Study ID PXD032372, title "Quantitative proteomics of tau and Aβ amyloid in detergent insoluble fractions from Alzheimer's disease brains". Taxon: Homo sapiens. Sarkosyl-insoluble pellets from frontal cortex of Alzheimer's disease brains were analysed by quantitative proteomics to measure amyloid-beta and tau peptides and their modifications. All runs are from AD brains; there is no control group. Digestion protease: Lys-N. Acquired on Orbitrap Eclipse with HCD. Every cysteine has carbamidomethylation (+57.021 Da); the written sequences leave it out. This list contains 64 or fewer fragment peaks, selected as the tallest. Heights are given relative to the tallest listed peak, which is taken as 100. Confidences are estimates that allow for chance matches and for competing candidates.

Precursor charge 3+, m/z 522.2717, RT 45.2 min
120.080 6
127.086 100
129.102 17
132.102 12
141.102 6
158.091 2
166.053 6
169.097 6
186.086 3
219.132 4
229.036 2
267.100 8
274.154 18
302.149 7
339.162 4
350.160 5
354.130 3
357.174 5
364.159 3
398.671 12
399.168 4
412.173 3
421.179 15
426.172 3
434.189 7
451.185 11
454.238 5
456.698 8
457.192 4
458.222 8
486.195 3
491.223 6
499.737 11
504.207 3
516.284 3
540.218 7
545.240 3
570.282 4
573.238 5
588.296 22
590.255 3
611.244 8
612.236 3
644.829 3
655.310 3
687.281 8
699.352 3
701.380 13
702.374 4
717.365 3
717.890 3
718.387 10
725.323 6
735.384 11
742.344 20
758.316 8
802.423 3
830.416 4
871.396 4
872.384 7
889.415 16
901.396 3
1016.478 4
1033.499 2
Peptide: KGLSSDLEGEKTTSL
Chance of being right: 90%
Close rivals: -
Precursor error: -3.8 ppm; Matched intensity: 20%; Bonds covered: 6 of 14; Neutral mass: 1563.793 Da; Residues whose order the peaks leave open: K1-D6, G9-E10, K11-T13
Fragment matches:
  588.296 b6
  701.380 b7
  132.102 y1
  735.384 y7
  499.737 b10-H2O²⁺
  169.097 b2-NH3
  141.102 b3-H2O²⁺
  1016.478 b10
  830.416 b8
  219.132 y2
  570.282 b6-H2O
  802.423 a8
  717.365 b14²⁺